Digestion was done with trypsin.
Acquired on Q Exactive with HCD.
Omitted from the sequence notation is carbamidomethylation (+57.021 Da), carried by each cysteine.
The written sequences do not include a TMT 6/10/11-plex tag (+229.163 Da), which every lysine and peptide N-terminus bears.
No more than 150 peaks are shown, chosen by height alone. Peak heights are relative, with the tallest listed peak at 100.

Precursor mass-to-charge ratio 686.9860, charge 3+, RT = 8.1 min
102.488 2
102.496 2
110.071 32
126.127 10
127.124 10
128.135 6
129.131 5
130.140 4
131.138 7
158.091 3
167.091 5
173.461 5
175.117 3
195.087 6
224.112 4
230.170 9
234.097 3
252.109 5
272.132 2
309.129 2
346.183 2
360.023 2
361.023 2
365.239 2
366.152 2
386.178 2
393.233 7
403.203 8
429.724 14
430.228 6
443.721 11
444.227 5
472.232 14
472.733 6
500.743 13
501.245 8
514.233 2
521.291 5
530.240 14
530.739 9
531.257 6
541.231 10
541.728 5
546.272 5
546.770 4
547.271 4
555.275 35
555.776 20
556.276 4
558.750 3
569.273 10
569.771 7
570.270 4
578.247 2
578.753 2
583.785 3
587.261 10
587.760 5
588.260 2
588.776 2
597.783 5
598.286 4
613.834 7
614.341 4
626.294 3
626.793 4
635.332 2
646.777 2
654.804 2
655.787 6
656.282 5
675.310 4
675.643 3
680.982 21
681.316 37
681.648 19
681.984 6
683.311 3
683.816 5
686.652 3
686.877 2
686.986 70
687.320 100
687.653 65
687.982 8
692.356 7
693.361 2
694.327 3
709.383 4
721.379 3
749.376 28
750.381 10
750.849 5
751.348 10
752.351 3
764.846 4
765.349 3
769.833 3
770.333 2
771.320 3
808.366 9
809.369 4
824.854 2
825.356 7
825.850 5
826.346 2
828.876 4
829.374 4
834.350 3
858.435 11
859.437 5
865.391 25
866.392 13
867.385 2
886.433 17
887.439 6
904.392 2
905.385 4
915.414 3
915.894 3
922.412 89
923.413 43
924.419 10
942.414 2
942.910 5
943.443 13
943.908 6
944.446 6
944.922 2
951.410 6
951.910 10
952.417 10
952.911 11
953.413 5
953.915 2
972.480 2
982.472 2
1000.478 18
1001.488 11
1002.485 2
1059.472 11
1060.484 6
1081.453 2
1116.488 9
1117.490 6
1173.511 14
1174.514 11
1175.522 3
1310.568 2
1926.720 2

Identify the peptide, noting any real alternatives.
YQGGGGHGGHGGGGYQGGGGR, 99%

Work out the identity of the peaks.
y1 175.117
y4 346.183
y5 403.203
y6 531.257
y7 694.327
y8 751.348
y9 808.366
y10 865.391
y11 922.412
y12 1059.472
y12(2+) 530.240
y13 1116.488
y13(2+) 558.750
y14 1173.511
y14(2+) 587.261
y15 1310.568
y15(2+) 655.787
y19(2+) 769.833
b1 393.233
b2 521.291
b4 635.332
b5 692.356
b6 749.376
b7 886.433
b7(2+) 443.721
b8 943.443
b8(2+) 472.232
b9 1000.478
b9(2+) 500.743
b10(2+) 569.273
b11(2+) 597.783
b12(2+) 626.294
b13(2+) 654.804
b14(2+) 683.311
b15(2+) 764.846
b16(2+) 828.876
b20(2+) 942.910
y1-NH3 158.091
y3-NH3 272.132
y5-NH3 386.178
y6-NH3 514.233
y11-NH3 905.385
y20-NH3(2+) 825.356
b9-H2O 982.472
b11-H2O(2+) 588.776
a1 365.239
a6 721.379
a7 858.435
a9 972.480
prec-H2O(3+) 680.982
prec-NH3(3+) 681.316
prec(3+) 686.986
int. GH-CO 167.091
int. GH 195.087
int. GGH 252.109
int. GGGH 309.129
immonium H 110.071
whole tag 230.170
reporter ion 126.127
reporter ion 127.124
reporter ion 128.135
reporter ion 129.131
reporter ion 130.140
reporter ion 131.138
b8(2+) M+1 472.733
b9(2+) M+1 501.245
y12(2+) M+1 530.739
b10(2+) M+1 569.771
b10(2+) M+2 570.270
y14(2+) M+1 587.760
y14(2+) M+2 588.260
b11(2+) M+1 598.286
b12(2+) M+1 626.793
prec-NH3(3+) M+1 681.648
prec-NH3(3+) M+2 681.984
b14(2+) M+1 683.816
prec(3+) M+1 687.320
prec(3+) M+2 687.653
prec(3+) M+3 687.982
b5 M+1 693.361
b6 M+1 750.381
y8 M+1 752.351
b15(2+) M+1 765.349
y19(2+) M+1 770.333
y9 M+1 809.369
b16(2+) M+1 829.374
a7 M+1 859.437
y10 M+1 866.392
b7 M+1 887.439
y11 M+1 923.413
y11 M+2 924.419
b8 M+1 944.446
b9 M+1 1001.488
b9 M+2 1002.485
y12 M+1 1060.484
y13 M+1 1117.490
y14 M+1 1174.514
y14 M+2 1175.522

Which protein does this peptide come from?
Glycine-rich protein 3 short isoform (GRP3S, Q9ZSJ6), residues 52 to 72 (not unique: other genes encoding it, 2).

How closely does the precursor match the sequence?
Using the theoretical m/z of 686.9862, one obtains an error of -0.3 ppm.

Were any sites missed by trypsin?
The peptide contains none.

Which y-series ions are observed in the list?
y1, y4, y5, y6, y7, y8, y9, y10, y11, y12, y13, y14, y15 and y19.